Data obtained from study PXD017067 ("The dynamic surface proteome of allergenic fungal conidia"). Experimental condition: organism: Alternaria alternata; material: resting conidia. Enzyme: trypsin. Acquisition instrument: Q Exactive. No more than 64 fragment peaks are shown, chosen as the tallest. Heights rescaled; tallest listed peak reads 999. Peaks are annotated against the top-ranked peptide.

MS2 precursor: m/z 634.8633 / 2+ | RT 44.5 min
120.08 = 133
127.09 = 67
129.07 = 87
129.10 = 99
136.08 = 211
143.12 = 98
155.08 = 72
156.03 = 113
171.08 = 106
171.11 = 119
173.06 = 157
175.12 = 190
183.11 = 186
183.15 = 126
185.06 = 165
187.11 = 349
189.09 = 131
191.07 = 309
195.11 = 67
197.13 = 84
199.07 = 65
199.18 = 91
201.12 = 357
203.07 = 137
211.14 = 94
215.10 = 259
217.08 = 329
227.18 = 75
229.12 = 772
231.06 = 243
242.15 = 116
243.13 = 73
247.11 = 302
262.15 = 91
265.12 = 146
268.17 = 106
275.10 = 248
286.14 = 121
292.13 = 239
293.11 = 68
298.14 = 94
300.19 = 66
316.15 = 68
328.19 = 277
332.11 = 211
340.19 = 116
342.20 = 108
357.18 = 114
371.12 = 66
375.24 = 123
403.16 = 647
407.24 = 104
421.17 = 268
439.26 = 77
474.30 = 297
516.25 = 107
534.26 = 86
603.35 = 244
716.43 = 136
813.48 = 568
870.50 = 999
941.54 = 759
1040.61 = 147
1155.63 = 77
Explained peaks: 175.12 (y(1)); 262.15 (y(2)); 375.24 (y(3)); 474.30 (y(4)); 603.35 (y(5)); 716.43 (y(6)); 813.48 (y(7)); 407.24 (y(7)++); 870.50 (y(8)); 941.54 (y(9)); 1040.61 (y(10)); 1155.63 (y(11)); 229.12 (b(2)); 328.19 (b(3)); 201.12 (a(2)); 300.19 (a(3)); 127.09 (internal GP-CO); 129.07 (internal AG); 143.12 (internal VA-CO); 155.08 (internal GP); 171.11 (internal VA); 183.15 (internal PL-CO); 187.11 (internal DV-CO); 211.14 (internal PL); 215.10 (internal DV); 243.13 (internal LE); 268.17 (internal GPL); 286.14 (internal DVA); 340.19 (internal PLE); 342.20 (internal LEV)
Peptide call: LDVAGPLEVLSR
Certainty: firm
Modified residues: none
Mass error: -1.2 ppm
Cleavages seen: 11 of 11
Observed mass: 1267.712 Da
Termini: one end was not made by the enzyme
Residues the ladder does not order: none